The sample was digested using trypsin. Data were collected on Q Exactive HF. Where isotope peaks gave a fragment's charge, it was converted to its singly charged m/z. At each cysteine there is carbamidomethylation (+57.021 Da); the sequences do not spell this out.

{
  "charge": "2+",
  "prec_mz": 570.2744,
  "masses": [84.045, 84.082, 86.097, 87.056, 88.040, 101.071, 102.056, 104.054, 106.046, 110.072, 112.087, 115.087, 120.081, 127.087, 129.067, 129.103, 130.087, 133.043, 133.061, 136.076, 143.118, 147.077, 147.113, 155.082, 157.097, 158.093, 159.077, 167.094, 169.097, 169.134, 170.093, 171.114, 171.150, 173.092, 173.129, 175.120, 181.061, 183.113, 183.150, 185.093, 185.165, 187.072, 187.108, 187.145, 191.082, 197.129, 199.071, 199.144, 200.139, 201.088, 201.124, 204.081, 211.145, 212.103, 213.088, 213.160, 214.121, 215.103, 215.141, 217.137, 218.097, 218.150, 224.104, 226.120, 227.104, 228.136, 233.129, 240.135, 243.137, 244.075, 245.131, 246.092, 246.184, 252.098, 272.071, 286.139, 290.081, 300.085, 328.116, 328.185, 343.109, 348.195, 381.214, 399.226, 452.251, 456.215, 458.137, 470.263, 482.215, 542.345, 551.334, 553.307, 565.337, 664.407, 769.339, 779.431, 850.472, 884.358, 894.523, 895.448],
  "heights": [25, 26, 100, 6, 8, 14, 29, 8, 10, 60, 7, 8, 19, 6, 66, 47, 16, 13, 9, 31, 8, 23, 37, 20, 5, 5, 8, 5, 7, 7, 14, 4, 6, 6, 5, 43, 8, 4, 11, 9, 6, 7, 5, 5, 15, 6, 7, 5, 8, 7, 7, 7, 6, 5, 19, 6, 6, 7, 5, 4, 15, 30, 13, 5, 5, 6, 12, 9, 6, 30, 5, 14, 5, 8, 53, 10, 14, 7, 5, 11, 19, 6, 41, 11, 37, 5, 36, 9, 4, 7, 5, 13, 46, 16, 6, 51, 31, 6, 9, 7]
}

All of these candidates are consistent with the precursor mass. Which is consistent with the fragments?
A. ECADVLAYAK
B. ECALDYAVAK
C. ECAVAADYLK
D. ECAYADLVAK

Best fit: A
The number of matched b and y ions is 9 for A, 5 for B, 4 for C and 5 for D.

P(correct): 0.99
Peak annotations: 84.05 is imm. E-H2O; 84.08 is imm. K-NH3; 86.10 is imm. L/I; 88.04 is imm. D; 102.06 is a(1); 129.10 is y(1)-H2O; 130.09 is y(1)-NH3; 133.04 is imm. C(cam); 136.08 is imm. Y; 147.11 is y(1); 200.14 is y(2)-H2O; 201.12 is y(2)-NH3; 218.15 is y(2); 272.07 is b(2)-H2O; 286.14 is int. ADV; 290.08 is b(2); 328.19 is int. DVL; 343.11 is b(3)-H2O; 348.20 is int. LAY; 381.21 is y(3); 399.23 is int. ADVL; 452.25 is y(4); 458.14 is b(4)-H2O; 565.34 is y(5); 664.41 is y(6); 779.43 is y(7); 850.47 is y(8)